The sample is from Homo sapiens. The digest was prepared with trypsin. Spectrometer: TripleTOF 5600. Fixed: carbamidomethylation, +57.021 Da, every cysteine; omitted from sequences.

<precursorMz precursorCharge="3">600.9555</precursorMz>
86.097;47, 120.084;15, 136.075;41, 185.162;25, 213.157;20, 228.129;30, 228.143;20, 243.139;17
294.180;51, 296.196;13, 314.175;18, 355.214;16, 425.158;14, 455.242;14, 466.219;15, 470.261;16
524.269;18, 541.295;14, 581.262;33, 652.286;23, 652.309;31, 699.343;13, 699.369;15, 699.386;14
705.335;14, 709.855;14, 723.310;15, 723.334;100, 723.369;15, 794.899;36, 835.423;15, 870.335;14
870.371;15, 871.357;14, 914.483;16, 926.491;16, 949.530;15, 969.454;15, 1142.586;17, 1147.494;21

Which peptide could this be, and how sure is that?
#1 LNLEAINYM[Oxidation]AADGDFK (confidence 99%)

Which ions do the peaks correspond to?
m/z 294.180: y2
m/z 581.262: y5
m/z 652.286: y6
m/z 723.334: y7
m/z 870.371: y8
m/z 1147.494: y10
m/z 470.261: b4
m/z 541.295: b5
m/z 524.269: b5-NH3
m/z 86.097: immonium L/I
m/z 136.075: immonium Y

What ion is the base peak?
m/z 723.334 is assigned as y7, that is, the last 7 residues (AADGDFK), charge 1+.

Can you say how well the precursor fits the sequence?
Error in ppm: +2.6 (calculated m/z 600.9539).